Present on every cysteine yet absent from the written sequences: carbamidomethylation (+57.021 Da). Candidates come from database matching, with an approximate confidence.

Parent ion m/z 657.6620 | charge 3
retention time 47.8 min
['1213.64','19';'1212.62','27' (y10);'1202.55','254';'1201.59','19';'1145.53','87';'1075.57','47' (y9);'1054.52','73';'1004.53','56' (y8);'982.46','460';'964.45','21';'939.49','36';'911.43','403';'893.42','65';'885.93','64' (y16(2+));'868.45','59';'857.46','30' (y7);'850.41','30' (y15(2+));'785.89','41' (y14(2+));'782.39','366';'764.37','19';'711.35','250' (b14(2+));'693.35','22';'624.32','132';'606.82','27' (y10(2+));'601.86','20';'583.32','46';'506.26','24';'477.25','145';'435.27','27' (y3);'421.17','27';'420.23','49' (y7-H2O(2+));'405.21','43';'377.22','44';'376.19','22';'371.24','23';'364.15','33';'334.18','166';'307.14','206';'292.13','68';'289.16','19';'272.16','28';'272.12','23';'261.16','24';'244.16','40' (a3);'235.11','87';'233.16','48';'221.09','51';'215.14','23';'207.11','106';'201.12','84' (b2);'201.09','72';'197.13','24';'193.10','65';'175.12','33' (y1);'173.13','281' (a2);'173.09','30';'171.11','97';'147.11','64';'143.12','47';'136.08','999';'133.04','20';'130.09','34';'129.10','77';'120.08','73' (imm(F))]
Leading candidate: SIAEGETAHAFGHLDFIR (prob. 0.99)
Mods: none | Precursor mass error: -0.2 ppm | Cleavages seen: 10 of 17 | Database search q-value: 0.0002 | Measured neutral mass: 1969.964 Da

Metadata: Recorded for this sample: organism: Metallosphaera javensis and Candidatus Micrarchaeota ARM-1; material: whole cells; treatment: co-culture with symbiont ARM-1. The peptides come from proteins digested with trypsin. Acquisition details: instrument Orbitrap Exploris 480, fragmentation HCD.